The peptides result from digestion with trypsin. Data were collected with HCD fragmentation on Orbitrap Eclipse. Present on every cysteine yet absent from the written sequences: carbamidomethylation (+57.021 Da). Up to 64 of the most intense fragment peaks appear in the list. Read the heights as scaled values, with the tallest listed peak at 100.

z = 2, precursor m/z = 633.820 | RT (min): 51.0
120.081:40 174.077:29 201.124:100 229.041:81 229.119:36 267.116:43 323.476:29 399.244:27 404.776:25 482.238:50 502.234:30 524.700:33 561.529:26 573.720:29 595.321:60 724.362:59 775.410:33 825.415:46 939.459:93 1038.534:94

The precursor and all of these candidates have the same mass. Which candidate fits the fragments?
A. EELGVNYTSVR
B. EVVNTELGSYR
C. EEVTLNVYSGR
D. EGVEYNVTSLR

It's B: EVVNTELGSYR.

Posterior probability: 0.99
Annotated peaks: y4 482.238 | y5 595.321 | y6 724.362 | y7 825.415 | y8 939.459 | y9 1038.534 | b2 229.119 | a2 201.124